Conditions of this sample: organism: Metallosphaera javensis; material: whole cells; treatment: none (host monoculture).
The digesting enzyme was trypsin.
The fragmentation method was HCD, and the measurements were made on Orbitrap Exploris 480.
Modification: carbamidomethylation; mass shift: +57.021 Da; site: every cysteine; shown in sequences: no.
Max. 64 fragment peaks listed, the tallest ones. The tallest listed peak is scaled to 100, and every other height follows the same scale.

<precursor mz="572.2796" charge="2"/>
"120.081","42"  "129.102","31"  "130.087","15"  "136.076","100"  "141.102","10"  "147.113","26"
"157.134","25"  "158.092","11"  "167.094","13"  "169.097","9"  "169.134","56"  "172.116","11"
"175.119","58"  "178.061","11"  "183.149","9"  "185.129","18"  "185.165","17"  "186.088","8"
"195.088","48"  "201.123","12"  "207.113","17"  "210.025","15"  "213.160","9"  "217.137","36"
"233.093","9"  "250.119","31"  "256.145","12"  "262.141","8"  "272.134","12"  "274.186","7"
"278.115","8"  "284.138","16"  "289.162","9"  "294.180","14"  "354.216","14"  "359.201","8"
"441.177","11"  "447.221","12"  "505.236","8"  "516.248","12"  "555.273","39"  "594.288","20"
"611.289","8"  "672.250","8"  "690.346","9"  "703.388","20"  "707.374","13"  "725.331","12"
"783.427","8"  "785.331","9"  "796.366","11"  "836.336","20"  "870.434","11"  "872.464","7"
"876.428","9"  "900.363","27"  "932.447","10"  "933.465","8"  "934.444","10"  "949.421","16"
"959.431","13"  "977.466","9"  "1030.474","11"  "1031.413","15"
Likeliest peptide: IAYANAMDFK, probability 99%
Mods: none
Formula: C52H78N12O15S
Calculated monoisotopic mass: 1142.5430 Da
Mass error: +1.4 ppm
Matched intensity: 30%
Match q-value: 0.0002
Order not fixed by the main ion series: A6-D8
Peak assignments: immonium F (120.081) | y1-H2O (129.102) | y1-NH3 (130.087) | immonium Y (136.076) | y1 (147.113) | a2 (157.134) | b2 (185.129) | y2 (294.180) | b5-NH3 (516.248) | y5 (611.289) | y6 (725.331) | y7 (796.366) | y8 (959.431) | y9 (1030.474)